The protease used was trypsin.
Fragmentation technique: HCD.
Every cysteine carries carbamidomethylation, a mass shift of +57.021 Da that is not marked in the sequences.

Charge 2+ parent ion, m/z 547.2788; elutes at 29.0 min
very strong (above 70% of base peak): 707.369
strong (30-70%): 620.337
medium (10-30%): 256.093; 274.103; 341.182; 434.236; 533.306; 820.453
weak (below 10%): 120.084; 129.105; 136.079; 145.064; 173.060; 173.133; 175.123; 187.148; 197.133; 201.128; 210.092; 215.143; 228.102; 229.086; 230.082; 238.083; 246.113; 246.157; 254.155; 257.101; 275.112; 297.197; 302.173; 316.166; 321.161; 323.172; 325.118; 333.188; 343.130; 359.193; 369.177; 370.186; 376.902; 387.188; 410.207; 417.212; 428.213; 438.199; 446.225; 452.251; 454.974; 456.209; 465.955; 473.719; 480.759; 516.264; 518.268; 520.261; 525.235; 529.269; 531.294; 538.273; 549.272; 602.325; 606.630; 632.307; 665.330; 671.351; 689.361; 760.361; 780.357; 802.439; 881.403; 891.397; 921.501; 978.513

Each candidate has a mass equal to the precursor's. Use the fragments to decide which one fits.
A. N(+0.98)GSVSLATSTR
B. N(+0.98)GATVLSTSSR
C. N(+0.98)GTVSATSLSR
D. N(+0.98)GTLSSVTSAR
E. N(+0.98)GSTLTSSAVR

Choose D, N(+0.98)GTLSSVTSAR. Ion types: b and y; matched: 2 for A, 2 for B, 4 for C, 10 for D and 3 for E.

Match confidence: 99%
Peak annotations: 246.157 = y(2), 256.093 = b(3)-H2O, 274.103 = b(3), 302.173 = TLS internal, 333.188 = y(3), 359.193 = a(4), 369.177 = b(4)-H2O, 387.188 = b(4), 417.212 = y(4)-NH3, 434.236 = y(4), 452.251 = y(9)-H2O(2+), 456.209 = b(5)-H2O, 480.759 = y(10)-H2O(2+), 533.306 = y(5), 538.273 = precursor-H2O(2+), 602.325 = y(6)-H2O, 620.337 = y(6), 689.361 = y(7)-H2O, 707.369 = y(7), 802.439 = y(8)-H2O, 820.453 = y(8), 921.501 = y(9)